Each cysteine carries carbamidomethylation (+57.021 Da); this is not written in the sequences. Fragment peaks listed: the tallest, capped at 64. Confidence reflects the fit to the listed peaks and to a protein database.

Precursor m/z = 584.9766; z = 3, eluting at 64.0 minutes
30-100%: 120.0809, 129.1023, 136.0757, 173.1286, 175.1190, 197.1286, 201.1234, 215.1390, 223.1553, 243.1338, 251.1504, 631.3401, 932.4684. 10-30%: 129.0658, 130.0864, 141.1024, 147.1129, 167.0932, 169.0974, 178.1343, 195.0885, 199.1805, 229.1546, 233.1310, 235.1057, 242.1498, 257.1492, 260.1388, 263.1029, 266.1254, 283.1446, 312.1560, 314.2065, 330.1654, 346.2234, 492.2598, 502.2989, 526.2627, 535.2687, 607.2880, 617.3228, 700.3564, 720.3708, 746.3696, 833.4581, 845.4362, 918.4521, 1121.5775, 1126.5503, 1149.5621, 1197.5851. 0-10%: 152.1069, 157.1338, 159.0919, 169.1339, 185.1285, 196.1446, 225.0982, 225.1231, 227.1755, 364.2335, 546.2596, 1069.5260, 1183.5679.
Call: LESLIAGHSVDEALE[Methyl]R (fairly confident)
Mods: methylation on E15 | Elemental formula: C75H125N21O27 | Mass error: +1.5 ppm | Share of listed intensity explained: 36% | Cleavages seen: 11 of 15 | From protein: phosphoenolpyruvate mutase (TDE_1413, Q73MU4) | Position in protein: 307-322 | Measured neutral mass: 1751.908 Da | Order taken from the database: L1-E2, A13-E15
Peak annotations: 175.1190 -> y1; 502.2989 -> y4; 631.3401 -> y5; 746.3696 -> y6; 845.4362 -> y7; 932.4684 -> y8; 1069.5260 -> y9; 535.2687 -> y9^2+; 1126.5503 -> y10; 1197.5851 -> y11; 243.1338 -> b2; 330.1654 -> b3; 526.2627 -> y9-18^2+; 225.1231 -> b2-18; 312.1560 -> b3-18; 215.1390 -> a2; 242.1498 -> IAG internal; 266.1254 -> AGH internal; 314.2065 -> SLI internal

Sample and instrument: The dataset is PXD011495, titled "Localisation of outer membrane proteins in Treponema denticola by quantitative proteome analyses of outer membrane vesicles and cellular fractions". The sample analysed here came from Treponema denticola ATCC 35405. Label-free proteomics of Treponema denticola outer membrane vesicles and cellular fractions to localise outer membrane proteins and lipoproteins. Whole cell samples are compared with other fractions across replicates. Sample conditions: strain: ATCC 35405. Cleaved with trypsin. The mass spectrometer used for acquisition was Q Exactive.